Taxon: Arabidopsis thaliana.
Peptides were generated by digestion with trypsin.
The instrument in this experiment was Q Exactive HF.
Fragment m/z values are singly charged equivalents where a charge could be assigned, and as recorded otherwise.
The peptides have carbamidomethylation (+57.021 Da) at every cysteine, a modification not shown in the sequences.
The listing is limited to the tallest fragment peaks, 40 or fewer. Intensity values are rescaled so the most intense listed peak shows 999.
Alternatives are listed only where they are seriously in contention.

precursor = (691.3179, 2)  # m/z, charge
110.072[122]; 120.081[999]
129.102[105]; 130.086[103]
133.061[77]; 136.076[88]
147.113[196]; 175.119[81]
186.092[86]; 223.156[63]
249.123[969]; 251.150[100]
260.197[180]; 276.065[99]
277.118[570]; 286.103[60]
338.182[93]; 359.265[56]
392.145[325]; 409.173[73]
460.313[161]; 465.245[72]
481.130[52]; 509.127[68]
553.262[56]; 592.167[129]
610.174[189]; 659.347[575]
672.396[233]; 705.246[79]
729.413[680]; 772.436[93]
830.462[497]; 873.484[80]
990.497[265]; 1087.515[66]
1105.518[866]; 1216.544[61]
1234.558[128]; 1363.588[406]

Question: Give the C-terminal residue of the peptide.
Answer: K = lysine.

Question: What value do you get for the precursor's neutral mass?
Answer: From (m/z − 1.00728) × 2 we get 1380.621 Da.

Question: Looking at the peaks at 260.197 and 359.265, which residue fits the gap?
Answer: The spacing of 99.068 matches valine (V), whose residue mass is 99.068.

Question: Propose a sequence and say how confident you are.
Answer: FEDCTGPDTVIK, firm

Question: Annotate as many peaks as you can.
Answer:
mz,ion
120.08,immonium F
129.10,y1-H2O
130.09,y1-NH3
147.11,y1
249.12,a2
260.20,y2
276.07,int(DC)
277.12,b2
359.27,y3
392.15,b3
460.31,y4
553.26,y10^2+
672.40,y6
729.41,y7
830.46,y8
990.50,y9
1087.52,y10-H2O
1105.52,y10
1216.54,y11-H2O
1234.56,y11

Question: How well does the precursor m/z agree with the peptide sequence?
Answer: Expected m/z 691.3188; deviation -1.4 ppm.

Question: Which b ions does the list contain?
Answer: b2 and b3.

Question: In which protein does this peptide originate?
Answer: Probable pre-mRNA-splicing factor ATP-dependent RNA helicase DEAH5 (At3g26560, Q38953), residues 598 to 609 (other genes whose proteins hold it: 2).